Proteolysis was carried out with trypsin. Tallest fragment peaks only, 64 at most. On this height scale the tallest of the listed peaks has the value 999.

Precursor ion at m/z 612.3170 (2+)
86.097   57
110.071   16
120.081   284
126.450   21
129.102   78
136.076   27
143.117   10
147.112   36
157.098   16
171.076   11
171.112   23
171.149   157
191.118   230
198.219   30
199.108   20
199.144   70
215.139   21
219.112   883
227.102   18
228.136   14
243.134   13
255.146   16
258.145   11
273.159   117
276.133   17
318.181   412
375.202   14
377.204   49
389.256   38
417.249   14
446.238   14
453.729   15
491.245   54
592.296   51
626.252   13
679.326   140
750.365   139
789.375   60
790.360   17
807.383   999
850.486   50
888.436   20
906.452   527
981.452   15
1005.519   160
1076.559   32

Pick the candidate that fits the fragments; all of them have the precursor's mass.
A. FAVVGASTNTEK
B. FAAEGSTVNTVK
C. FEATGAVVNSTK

Select A (FAVVGASTNTEK). The counts of b and y ions that match are 14 for A, 4 for B and 2 for C.

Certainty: 0.99
Assignments: y1 at 147.112; y3 at 377.204; y4 at 491.245; y5 at 592.296; y6 at 679.326; y7 at 750.365; y8 at 807.383; y9 at 906.452; y9^2 at 453.729; y10 at 1005.519; y11 at 1076.559; b2 at 219.112; b3 at 318.181; b4 at 417.249; y1-H2O at 129.102; y2-H2O at 258.145; y8-H2O at 789.375; y8-NH3 at 790.360; y9-H2O at 888.436; a2 at 191.118; a4 at 389.256; internal-AV-CO at 143.117; internal-VG at 157.098; internal-AV at 171.112; internal-VV-CO at 171.149; internal-VV at 199.144; internal-VGA at 228.136; imm(F) at 120.081